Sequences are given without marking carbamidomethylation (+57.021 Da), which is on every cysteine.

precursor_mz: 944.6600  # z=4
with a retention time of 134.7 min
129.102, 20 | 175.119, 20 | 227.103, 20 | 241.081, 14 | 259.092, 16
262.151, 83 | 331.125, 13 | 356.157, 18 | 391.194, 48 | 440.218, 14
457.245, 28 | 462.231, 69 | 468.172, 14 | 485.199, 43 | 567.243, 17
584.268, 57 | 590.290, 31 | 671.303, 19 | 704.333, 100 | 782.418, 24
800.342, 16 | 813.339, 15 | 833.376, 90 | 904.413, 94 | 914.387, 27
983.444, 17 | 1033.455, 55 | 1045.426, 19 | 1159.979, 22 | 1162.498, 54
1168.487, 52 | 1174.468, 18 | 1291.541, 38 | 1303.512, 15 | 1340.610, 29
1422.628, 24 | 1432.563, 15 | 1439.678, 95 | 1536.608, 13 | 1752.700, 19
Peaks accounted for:
ion	m/z
y_1 +R	175.12
y_2 +S	262.15
y_3 +E	391.19
y_4 +A	462.23
y_5 +Q	590.29
y_6 +N	704.33
y_7 +E	833.38
y_8 +A	904.41
y_9 +E	1033.46
y_10 +E	1162.50
y_11 +E	1291.54
y_15	1752.70
b_4	457.25
b_14	1340.61
b_15 +V	1439.68
y_21-H2O²⁺	1159.98
b_4-NH3	440.22
EP internal	227.10
EE-H2O internal	241.08
EE internal	259.09
SEN internal	331.13
Rank 1: AKQEPEVNGGSGDAVPSGN[Deamidated]EVSENMEEEAENQAESR [35%] / AKQEPEVNGGSGDAVPSGNEVSENMEEEAENQAESR isolated at M+1 [30%] / AKQEPEVN[Deamidated]GGSGDAVPSGNEVSENMEEEAENQAESR [25%]
Source protein: Nuclear autoantigenic sperm protein (NASP, P49321); Protein's organism: Homo sapiens; Measured neutral mass: 3774.611 Da

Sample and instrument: Material from Homo sapiens was analysed. The sample: strain: HEK293T; material: cells; method: Q Exactive, data-dependent MS/MS. Cleaved with trypsin. Tandem mass spectra were obtained by HCD.